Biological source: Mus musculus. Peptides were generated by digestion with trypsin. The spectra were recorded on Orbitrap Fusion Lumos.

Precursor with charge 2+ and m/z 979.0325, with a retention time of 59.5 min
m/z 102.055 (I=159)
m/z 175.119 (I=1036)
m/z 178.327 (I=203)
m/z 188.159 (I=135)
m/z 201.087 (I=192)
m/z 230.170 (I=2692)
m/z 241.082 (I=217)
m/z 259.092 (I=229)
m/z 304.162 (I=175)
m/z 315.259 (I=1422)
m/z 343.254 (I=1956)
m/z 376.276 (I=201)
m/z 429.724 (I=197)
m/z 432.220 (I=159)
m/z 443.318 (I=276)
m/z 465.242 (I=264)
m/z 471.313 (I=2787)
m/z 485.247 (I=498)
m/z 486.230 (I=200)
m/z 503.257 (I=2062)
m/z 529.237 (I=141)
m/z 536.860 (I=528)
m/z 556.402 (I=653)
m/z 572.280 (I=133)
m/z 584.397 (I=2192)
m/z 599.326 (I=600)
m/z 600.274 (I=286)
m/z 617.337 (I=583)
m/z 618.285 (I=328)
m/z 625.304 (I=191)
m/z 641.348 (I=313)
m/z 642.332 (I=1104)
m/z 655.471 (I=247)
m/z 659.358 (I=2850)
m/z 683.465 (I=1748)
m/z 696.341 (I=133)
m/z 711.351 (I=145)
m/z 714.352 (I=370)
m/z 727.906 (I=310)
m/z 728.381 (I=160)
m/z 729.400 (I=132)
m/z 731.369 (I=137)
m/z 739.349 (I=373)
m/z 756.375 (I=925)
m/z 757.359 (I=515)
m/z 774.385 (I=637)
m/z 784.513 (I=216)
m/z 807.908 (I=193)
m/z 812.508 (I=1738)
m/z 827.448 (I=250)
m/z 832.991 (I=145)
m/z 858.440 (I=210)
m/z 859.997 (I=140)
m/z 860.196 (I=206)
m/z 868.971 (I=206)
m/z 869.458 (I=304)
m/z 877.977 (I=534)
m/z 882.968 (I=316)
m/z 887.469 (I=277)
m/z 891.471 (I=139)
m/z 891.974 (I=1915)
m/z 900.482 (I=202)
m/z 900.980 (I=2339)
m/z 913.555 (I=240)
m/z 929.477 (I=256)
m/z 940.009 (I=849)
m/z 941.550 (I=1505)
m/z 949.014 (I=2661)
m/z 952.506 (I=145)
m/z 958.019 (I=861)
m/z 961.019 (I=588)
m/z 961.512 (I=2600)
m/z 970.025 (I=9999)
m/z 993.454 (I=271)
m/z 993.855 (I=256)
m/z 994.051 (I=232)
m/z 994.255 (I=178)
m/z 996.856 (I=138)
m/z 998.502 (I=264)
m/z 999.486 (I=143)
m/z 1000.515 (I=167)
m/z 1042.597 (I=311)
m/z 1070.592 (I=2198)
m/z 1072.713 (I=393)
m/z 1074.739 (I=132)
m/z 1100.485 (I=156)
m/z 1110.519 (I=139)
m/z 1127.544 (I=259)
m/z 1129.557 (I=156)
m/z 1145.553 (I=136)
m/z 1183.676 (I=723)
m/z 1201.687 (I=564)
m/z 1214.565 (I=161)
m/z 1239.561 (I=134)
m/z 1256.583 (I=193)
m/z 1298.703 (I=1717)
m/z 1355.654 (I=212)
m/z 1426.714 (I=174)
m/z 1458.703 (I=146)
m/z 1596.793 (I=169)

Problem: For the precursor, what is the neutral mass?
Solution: (m/z − 1.00728) × 2 = 1956.050 Da.

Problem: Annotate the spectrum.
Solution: 970.025 (precursor-H2O 2+), 659.358 (y5), 471.313 (b2), 230.170 (cleaved tag), 1070.592 (b7), 584.397 (b3), 503.257 (y4), 343.254 (b1), 891.974 (b13 2+), 683.465 (b4), 812.508 (b5), 1298.703 (b9), 941.550 (b6), 315.259 (a1), 642.332 (y5-NH3), 175.119 (y1), 756.375 (y6-H2O), 1183.676 (b8), 556.402 (a3), 774.385 (y6), 757.359 (y6-NH3), 485.247 (y4-H2O), 882.968 (b13-H2O 2+), 641.348 (y5-H2O), 1042.597 (a7), 727.906 (b10 2+), 869.458 (y7-H2O), 887.469 (y7), 443.318 (a2), 998.502 (y8-H2O), 1127.544 (y9-H2O), 827.448 (b12 2+), 655.471 (a4), 913.555 (a6), 259.092 (int EE), 241.082 (int EE-H2O), 784.513 (a5), 1355.654 (y11-H2O), 486.230 (y4-NH3), 807.908 (y13 2+), 1256.583 (y10-H2O), 304.162 (y2), 1596.793 (y13-H2O), 102.055 (Imm-E), 432.220 (y3), 999.486 (y8-NH3), 1145.553 (y9)

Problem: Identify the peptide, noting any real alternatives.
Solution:
1. [TMT6plex]-IQLVEEELDRAQER | near certain, 99%

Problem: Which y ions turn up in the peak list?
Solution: y1, y2, y3, y4, y5, y6, y7, y9 and y13.

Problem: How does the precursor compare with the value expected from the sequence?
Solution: Using the theoretical m/z of 979.0312, one obtains an error of +1.3 ppm.

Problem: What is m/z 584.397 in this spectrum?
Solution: What appears at m/z 584.397 is b3, namely the first 3 residues (IQL), charge 1+.